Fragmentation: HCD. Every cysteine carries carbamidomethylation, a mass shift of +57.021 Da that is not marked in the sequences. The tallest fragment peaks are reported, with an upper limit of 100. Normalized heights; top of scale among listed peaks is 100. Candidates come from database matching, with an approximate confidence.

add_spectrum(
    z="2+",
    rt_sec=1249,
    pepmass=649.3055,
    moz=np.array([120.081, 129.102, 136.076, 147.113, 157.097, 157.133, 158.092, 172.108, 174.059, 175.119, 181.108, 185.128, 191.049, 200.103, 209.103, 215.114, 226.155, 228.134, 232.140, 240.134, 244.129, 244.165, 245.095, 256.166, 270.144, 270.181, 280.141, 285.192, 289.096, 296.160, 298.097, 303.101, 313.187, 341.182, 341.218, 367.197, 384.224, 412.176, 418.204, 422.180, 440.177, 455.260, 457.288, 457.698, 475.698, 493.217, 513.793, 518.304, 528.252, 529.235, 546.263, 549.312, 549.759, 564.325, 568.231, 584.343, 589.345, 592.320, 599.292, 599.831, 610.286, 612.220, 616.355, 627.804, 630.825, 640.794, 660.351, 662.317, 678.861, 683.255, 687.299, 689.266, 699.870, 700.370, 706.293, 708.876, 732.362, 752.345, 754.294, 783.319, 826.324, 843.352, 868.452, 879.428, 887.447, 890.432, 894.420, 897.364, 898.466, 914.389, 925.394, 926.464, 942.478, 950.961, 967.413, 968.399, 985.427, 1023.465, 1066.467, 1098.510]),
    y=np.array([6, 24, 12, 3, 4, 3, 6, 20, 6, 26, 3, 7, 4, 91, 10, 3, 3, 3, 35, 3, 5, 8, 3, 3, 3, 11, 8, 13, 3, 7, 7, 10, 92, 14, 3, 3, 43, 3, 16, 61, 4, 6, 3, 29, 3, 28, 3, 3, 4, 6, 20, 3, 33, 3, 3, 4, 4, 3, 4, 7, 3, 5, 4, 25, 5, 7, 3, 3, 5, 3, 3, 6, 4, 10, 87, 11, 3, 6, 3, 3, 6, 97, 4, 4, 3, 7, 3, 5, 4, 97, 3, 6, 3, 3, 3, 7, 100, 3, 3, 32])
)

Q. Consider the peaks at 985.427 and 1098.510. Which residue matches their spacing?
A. Gap of 113.083 observed, consistent with residue mass 113.084 for leucine or isoleucine (L/I).

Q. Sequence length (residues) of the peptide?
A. Peptide length = 12 residues.

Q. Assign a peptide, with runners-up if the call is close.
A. [+43.0058]-GVLAAHCQGEGR
Confidence in the match: 0.99

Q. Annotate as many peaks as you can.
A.
157.133 internal LA-CO
158.092 y1-NH3+
172.108 a2+
175.119 y1+
181.108 internal AH-CO
185.128 internal LA
200.103 b2+
209.103 internal AH
215.114 y2-NH3+
232.140 y2+
256.166 internal LAA
280.141 internal AAH
285.192 a3+
289.096 internal CQ
298.097 internal HC
313.187 b3+
384.224 b4+
418.204 y4+
422.180 y7++
455.260 b5+
457.698 y8++
493.217 y9++
528.252 y5-H2O+
529.235 y5-NH3+
546.263 y5+
549.759 y10++
564.325 a6+
592.320 b6+
599.292 y11++
640.794 prec-NH3++
689.266 y6-NH3+
706.293 y6+
752.345 b7+
826.324 y7-NH3+
843.352 y7+
897.364 y8-NH3+
914.389 y8+
967.413 y9-H2O+
968.399 y9-NH3+
985.427 y9+
1066.467 b10+
1098.510 y10+

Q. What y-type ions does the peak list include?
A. y1, y2, y4, y5, y6, y7, y8, y9, y10 and y11.

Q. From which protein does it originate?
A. Unconventional myosin-Ig (MYO1G, B0I1T2), residues 959 to 970.

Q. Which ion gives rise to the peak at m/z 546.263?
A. m/z 546.263 represents y5+, namely the last 5 residues (QGEGR), charge 1+.

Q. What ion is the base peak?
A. m/z 985.427 = y9+; the last 9 residues (AAHCQGEGR), charge 1+.